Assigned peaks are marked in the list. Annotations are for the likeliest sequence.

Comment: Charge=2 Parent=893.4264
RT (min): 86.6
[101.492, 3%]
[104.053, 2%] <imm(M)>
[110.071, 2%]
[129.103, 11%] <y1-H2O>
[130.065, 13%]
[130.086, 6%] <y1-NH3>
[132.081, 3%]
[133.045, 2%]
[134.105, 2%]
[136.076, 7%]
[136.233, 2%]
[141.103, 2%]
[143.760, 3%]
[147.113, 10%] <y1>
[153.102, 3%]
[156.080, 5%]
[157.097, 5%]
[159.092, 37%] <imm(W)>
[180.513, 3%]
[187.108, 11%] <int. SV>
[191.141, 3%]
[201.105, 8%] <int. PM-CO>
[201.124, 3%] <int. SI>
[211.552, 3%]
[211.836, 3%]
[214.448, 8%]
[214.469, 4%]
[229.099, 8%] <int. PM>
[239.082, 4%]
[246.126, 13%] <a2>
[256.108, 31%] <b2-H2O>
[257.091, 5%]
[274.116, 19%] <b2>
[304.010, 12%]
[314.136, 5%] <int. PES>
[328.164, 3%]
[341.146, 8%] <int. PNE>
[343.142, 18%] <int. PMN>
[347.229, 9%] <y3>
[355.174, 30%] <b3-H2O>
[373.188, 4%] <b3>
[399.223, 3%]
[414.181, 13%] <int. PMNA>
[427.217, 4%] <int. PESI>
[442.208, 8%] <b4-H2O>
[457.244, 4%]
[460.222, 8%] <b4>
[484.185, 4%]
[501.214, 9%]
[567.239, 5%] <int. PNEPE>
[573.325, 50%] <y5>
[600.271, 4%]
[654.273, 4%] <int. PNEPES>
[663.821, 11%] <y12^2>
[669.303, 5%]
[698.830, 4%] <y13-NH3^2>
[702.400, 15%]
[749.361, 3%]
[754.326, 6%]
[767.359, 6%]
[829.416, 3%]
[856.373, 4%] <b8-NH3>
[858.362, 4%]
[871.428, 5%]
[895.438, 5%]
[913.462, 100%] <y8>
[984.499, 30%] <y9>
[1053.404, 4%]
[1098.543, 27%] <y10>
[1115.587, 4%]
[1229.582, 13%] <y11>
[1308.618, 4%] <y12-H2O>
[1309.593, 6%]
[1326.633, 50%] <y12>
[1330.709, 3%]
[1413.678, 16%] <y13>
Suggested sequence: WSVSPMNAPNEPESIK
Probability: 99%
Calculated monoisotopic mass: 1784.8403 Da
Backbone bonds with an ion: 10 of 15
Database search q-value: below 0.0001
Measured neutral mass: 1784.838 Da

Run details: The sample was obtained from Helicobacter cinaedi CCUG 18818 = ATCC BAA-847. Experimental condition: strain: ATCC BAA-847. Proteins were proteolysed with trypsin. Data acquired on Q Exactive HF.